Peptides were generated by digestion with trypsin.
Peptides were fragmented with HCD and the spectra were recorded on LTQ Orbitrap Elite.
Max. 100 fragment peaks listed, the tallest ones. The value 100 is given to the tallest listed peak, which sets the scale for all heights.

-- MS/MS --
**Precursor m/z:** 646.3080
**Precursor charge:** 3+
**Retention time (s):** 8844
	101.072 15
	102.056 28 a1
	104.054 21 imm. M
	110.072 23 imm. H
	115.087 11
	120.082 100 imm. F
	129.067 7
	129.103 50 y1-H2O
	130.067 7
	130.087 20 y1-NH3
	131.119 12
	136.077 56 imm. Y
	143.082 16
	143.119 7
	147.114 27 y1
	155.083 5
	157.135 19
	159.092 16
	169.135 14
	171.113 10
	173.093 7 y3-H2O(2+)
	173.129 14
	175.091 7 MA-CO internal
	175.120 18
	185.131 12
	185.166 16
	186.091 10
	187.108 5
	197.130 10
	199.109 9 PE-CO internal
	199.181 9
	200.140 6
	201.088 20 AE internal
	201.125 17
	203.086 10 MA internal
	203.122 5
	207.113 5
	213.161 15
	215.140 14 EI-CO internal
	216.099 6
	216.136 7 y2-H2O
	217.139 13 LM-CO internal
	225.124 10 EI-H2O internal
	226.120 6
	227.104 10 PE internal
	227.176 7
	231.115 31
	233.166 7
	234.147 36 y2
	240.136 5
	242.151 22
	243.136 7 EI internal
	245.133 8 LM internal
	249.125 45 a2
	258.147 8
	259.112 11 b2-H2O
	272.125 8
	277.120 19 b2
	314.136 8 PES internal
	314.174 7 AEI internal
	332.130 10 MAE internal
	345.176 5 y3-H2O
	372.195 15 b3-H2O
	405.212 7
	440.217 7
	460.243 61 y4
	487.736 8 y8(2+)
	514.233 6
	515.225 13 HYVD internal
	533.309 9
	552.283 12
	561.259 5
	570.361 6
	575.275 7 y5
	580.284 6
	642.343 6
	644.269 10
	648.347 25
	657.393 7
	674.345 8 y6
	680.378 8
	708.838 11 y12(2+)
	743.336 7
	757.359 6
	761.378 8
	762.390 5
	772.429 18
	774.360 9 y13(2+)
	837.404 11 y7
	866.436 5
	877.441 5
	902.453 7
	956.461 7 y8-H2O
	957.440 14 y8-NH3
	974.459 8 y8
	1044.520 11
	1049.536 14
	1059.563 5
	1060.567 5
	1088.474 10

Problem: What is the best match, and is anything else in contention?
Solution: EFLMAEIEHYVDPESK
Confidence: firm

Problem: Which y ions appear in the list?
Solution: y1, y2, y4, y5, y6, y7, y8, y12 and y13.